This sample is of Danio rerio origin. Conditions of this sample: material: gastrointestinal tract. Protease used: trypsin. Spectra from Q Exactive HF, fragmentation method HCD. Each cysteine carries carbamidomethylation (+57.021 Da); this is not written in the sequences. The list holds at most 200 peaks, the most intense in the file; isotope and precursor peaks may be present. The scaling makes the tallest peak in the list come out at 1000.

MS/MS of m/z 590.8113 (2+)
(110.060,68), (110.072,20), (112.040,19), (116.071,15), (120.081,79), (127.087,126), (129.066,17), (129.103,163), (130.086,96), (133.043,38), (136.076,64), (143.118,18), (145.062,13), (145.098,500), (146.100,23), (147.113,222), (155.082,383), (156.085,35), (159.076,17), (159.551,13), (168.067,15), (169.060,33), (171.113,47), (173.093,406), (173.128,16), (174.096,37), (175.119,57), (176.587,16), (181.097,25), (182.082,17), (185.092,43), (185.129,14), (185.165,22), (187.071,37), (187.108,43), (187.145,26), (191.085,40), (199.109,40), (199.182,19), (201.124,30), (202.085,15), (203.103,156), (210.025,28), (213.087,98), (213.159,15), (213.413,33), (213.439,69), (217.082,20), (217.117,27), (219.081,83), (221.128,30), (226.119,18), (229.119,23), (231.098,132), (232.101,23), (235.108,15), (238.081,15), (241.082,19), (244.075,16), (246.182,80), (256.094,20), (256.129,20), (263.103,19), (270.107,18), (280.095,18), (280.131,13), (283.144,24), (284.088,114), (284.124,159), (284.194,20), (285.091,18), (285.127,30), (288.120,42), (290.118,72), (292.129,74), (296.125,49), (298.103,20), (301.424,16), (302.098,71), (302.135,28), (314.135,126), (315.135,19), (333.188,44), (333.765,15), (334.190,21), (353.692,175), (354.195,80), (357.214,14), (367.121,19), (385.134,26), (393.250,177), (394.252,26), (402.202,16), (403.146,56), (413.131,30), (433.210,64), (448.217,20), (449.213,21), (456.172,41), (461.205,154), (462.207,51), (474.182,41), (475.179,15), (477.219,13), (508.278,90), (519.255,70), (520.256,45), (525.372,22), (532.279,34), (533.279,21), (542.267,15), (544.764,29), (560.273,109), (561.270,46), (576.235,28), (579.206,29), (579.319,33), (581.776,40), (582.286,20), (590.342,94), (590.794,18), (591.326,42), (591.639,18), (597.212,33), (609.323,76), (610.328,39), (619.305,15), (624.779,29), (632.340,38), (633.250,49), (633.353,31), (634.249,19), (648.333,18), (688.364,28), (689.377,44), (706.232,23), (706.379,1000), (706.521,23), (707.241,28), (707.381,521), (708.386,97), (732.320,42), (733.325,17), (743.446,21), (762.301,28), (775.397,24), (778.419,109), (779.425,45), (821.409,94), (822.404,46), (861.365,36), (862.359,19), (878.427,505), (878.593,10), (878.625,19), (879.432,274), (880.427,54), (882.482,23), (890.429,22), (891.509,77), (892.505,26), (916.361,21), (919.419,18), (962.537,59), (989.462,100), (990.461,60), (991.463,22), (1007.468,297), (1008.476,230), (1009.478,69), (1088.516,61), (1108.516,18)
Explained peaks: b2-CH4SO = 155.08, y7 = 778.42, b10-NH3 = 989.46, b2 = 219.08, y8 = 891.51, b3 = 290.12, immonium Y = 136.08, b10-NH3 isotope = 990.46, y9 = 962.54, y1 = 175.12, y7 isotope = 779.43, a2 = 191.09, b2-CH4SO isotope = 156.09, y5 = 579.32, y8 isotope = 892.51, b10-NH3 2nd isotope = 991.46, b3-CH4SO = 226.12
Putative IDs: {"M[+15.9949]AAIAQGIYAR": "highly likely"}
Modified residues: oxidation on M1 | Elemental formula: C51H85N15O15S | Monoisotopic mass: 1179.6070 Da | Error: +0.9 ppm | Share of listed intensity explained: 11% | Backbone bonds with an ion: 5 of 10 | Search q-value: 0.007 | Source protein: Acyl-CoA dehydrogenase family member 11 (acad11, Q7ZVN9) | Taxon: Danio rerio | Measured neutral mass: 1179.608 Da | Residues whose order the peaks leave open: M1-A2, A5-Q6, G7-A10